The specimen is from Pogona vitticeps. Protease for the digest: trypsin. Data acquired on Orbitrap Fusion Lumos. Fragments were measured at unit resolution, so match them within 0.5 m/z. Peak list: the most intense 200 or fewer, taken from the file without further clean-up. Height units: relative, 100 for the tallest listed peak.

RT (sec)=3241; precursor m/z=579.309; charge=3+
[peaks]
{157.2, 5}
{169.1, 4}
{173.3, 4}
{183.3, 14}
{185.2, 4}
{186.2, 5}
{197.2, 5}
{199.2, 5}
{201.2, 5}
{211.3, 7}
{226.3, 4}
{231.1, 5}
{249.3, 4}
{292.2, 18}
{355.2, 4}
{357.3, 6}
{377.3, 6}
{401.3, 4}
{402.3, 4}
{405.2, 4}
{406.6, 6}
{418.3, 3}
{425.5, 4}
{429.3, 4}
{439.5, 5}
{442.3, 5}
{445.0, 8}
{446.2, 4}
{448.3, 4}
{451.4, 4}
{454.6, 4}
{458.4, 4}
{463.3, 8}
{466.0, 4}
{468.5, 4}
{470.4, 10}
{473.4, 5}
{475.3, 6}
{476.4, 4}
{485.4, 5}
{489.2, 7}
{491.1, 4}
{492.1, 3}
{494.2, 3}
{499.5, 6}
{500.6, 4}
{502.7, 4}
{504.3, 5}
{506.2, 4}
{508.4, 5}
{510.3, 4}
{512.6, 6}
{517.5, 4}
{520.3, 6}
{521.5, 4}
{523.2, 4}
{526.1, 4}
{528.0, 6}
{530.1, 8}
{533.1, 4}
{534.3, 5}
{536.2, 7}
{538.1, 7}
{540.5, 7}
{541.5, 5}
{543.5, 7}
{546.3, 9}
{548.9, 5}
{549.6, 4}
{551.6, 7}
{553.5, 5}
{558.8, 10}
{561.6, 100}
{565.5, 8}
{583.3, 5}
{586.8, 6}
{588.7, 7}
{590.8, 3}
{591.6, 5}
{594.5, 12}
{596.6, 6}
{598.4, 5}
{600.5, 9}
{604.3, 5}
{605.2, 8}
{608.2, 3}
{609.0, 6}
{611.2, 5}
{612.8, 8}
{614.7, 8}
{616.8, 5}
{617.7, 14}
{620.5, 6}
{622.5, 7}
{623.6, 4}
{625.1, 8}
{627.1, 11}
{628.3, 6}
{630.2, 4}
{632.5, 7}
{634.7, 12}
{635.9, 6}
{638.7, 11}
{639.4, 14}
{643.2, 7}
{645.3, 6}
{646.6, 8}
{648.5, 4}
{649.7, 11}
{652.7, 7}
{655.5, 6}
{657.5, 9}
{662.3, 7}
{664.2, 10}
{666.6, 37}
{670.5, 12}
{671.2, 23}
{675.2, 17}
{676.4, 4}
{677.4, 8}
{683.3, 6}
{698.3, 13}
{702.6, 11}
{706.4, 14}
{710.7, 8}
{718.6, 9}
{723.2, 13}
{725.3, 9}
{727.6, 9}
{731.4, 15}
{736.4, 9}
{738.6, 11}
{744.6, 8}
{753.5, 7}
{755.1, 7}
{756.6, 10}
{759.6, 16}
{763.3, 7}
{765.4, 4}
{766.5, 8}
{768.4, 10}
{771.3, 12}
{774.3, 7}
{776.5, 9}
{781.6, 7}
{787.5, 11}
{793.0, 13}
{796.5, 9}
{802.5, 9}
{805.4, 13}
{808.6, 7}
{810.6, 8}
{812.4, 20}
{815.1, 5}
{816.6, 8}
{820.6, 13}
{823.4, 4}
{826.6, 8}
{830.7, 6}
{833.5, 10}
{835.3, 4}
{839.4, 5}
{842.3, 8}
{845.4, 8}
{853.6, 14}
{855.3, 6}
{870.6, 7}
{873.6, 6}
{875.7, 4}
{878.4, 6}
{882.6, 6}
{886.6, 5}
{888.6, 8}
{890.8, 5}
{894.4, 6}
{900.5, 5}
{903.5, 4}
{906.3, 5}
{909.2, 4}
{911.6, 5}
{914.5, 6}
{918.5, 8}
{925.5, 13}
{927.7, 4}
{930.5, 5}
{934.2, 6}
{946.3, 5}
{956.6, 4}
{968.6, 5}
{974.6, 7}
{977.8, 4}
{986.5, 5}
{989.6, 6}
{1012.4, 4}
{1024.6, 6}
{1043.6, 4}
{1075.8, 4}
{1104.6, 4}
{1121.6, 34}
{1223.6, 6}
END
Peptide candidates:
* AGYIPIPVIHEGAENR (prob. 99%)
PTMs: none
Elemental formula: C78H122N22O23
Intensity explained: 19%
Cleavages seen: 9 of 15
Species: Pogona vitticeps
Fragment ions: 489.2 y4 | 546.3 y5 +G | 675.2 y6 +E | 812.4 y7 +H | 925.5 y8 +I | 1024.6 y9 +V | 1121.6 y10 +P | 561.6 y10++ | 666.6 y12++ +PI | 723.2 y13++ +I | 292.2 b3 +AGY | 405.2 b4 +I | 657.5 y12-H2O++ | 676.4 y6 isotope